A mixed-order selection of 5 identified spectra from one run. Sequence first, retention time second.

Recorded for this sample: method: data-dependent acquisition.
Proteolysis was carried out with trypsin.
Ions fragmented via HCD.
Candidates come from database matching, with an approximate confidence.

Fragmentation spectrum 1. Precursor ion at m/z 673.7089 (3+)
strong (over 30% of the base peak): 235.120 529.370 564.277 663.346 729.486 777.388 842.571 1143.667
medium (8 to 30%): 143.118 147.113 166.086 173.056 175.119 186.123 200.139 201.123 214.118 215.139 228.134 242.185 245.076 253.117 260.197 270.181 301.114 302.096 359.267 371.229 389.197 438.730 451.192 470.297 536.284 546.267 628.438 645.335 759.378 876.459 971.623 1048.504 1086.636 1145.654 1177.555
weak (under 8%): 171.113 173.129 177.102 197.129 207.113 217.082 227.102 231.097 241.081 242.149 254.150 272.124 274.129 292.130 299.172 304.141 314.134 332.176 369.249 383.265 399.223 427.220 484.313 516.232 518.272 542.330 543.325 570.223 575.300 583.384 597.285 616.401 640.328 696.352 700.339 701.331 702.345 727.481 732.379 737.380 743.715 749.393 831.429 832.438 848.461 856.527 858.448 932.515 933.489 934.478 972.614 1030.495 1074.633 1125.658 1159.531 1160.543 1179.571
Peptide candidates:
  HPSEIVNVGDEITVK(ac)VLK	0.90
Annotation: {"143.118": "imm. K(ac)", "147.113": "y1", "173.056": "GD internal", "173.129": "TV-CO internal", "186.123": "VN-CO internal", "197.129": "IT-H2O internal", "201.123": "TV internal", "214.118": "VN internal", "215.139": "IT internal", "217.082": "SE internal", "235.120": "b2", "242.185": "y2-H2O", "245.076": "DE internal", "260.197": "y2", "270.181": "VK(ac) internal", "272.124": "VGD internal", "302.096": "GDE internal", "304.141": "b3-H2O", "314.134": "PSE internal", "332.176": "b6(2+)", "359.267": "y3", "369.249": "VK(ac)V internal", "371.229": "TVK(ac) internal", "383.265": "K(ac)VL internal", "389.197": "b7(2+)", "427.220": "PSEI internal", "438.730": "b8(2+)", "451.192": "b4", "470.297": "TVK(ac)V internal", "484.313": "ITVK(ac) internal", "529.370": "y4", "536.284": "a5", "546.267": "b5-H2O", "564.277": "b5", "628.438": "y5", "640.328": "PSEIVN internal", "645.335": "b6-H2O", "663.346": "b6", "696.352": "b13(2+)", "729.486": "y6", "749.393": "a7", "759.378": "b7-H2O", "777.388": "b7", "842.571": "y7", "848.461": "a8", "858.448": "b8-H2O", "876.459": "b8", "932.515": "y17-H2O(2+)", "933.489": "b9", "971.623": "y8", "1030.495": "b10-H2O", "1048.504": "b10", "1086.636": "y9", "1125.658": "y10-H2O", "1143.667": "y10", "1159.531": "b11-H2O", "1160.543": "b11-H2O M+1", "1177.555": "b11"}
Elution time: 46.5 minutes

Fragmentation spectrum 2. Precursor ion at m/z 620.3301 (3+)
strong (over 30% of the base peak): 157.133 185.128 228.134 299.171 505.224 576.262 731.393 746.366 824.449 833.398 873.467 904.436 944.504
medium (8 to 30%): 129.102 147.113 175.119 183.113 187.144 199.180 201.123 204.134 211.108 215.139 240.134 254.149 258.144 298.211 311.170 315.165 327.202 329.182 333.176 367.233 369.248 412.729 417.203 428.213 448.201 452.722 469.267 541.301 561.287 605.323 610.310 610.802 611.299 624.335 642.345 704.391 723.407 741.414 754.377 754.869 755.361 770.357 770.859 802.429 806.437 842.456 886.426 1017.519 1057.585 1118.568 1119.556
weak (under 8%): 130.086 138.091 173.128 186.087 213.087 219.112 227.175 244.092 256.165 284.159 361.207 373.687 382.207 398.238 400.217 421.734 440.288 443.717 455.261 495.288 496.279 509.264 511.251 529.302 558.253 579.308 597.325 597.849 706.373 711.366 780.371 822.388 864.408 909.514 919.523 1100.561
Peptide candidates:
  INALETVTIASK(ac)AGDEGK	0.90
Annotation: {"129.102": "y1-H2O", "130.086": "y1-NH3", "147.113": "y1", "157.133": "AL-CO internal", "173.128": "TV-CO internal", "183.113": "TV-H2O internal", "185.128": "AL internal", "186.087": "NA internal", "187.144": "TI-CO internal", "201.123": "TV internal", "204.134": "y2", "211.108": "b2-NH3", "215.139": "TI internal", "228.134": "b2", "240.134": "SK(ac)-H2O internal", "244.092": "AGD internal", "258.144": "SK(ac) internal", "299.171": "b3", "311.170": "ASK(ac)-H2O internal", "315.165": "y3-H2O", "329.182": "ASK(ac) internal", "333.176": "y3", "373.687": "y7(2+)", "400.217": "ASK(ac)A internal", "417.203": "y8(2+)", "428.213": "NALE internal", "443.717": "y9-H2O(2+)", "448.201": "y4", "452.722": "y9(2+)", "505.224": "y5", "509.264": "y10(2+)", "541.301": "b5", "558.253": "y6-H2O", "576.262": "y6", "624.335": "b6-H2O", "642.345": "b6", "723.407": "b7-H2O", "741.414": "b7", "746.366": "y7", "824.449": "b8-H2O", "833.398": "y8", "842.456": "b8", "886.426": "y9-H2O", "904.436": "y9", "1017.519": "y10", "1100.561": "y11-H2O", "1118.568": "y11"}
Elution time: 40.3 minutes

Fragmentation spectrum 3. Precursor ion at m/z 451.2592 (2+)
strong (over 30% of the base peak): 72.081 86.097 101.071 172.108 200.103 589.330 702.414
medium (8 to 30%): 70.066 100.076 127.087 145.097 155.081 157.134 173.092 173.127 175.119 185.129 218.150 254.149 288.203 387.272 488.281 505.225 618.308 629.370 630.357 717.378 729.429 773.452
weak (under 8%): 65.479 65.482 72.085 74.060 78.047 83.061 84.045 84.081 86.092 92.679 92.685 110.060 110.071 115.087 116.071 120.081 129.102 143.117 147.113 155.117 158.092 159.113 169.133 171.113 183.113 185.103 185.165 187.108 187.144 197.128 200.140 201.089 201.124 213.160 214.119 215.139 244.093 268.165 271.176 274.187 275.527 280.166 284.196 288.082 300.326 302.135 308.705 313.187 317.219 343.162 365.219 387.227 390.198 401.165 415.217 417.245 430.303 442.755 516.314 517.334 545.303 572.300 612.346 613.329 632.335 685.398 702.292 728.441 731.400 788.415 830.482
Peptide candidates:
  ATVNQ(deam)LVR	0.95
Annotation: {"72.081": "imm. V", "74.060": "imm. T", "86.097": "imm. L/I", "145.097": "a2", "155.081": "b2-H2O", "158.092": "y1-NH3", "173.092": "b2", "175.119": "y1", "254.149": "b3-H2O", "274.187": "y2", "343.162": "VNQ(deam) internal", "365.219": "y6(2+)", "387.272": "y3", "516.314": "y4", "613.329": "y5-NH3", "630.357": "y5", "729.429": "y6"}
Elution time: 20.7 minutes

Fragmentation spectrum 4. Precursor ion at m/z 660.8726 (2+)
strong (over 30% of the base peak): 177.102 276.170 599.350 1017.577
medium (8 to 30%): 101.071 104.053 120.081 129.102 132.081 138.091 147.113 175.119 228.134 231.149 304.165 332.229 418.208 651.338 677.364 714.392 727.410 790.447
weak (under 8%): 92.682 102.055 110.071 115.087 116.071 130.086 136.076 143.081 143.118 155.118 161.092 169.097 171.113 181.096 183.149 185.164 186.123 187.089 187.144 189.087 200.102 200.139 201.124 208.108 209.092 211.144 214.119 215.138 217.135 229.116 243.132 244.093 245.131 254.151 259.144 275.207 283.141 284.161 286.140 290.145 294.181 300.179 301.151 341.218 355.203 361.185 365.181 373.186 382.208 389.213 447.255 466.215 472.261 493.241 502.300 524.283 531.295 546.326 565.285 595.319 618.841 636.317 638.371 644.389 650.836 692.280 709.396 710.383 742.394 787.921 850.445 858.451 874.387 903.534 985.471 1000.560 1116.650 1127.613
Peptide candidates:
  (cam)-FVNILMVDGKK	0.85
Annotation: {"104.053": "imm. M", "120.081": "imm. F", "129.102": "y1-H2O", "130.086": "y1-NH3", "147.113": "y1", "177.102": "a1", "186.123": "GK internal", "200.139": "NI-CO internal", "214.119": "VN internal", "217.135": "LM-CO internal", "228.134": "NI internal", "245.131": "LM internal", "275.207": "y2", "276.170": "a2", "301.151": "DGK internal", "304.165": "b2", "332.229": "y3", "341.218": "NIL internal", "418.208": "b3", "447.255": "y4", "472.261": "NILM internal", "531.295": "b4", "546.326": "y5", "677.364": "y6", "790.447": "y7", "903.534": "y8", "1017.577": "y9", "1116.650": "y10"}
Elution time: 38.2 minutes

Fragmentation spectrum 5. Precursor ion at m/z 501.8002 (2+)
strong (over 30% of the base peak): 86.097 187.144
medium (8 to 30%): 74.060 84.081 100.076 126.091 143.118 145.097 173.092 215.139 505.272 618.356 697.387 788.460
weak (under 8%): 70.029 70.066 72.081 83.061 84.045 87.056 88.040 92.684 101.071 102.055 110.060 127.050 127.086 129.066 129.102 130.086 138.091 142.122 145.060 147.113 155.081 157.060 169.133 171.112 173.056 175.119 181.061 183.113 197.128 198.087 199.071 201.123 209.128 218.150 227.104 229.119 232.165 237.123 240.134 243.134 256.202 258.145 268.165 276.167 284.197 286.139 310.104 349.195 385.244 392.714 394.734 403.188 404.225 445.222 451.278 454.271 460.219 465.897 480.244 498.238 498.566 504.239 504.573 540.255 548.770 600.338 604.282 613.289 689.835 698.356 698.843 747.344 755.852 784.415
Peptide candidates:
  TIK(ac)ITQTR	0.90
Annotation: {"74.060": "a1", "84.045": "imm. Q-NH3", "86.097": "imm. L/I", "101.071": "imm. Q", "126.091": "imm. K(ac)-NH3", "143.118": "imm. K(ac)", "175.119": "y1", "187.144": "a2", "197.128": "b2-H2O", "215.139": "b2", "256.202": "IK(ac)-CO internal", "276.167": "y2", "284.197": "IK(ac) internal", "385.244": "b3", "394.734": "y6(2+)", "404.225": "y3", "451.278": "y7(2+)", "505.272": "y4", "618.356": "y5", "788.460": "y6"}
Elution time: 18.9 minutes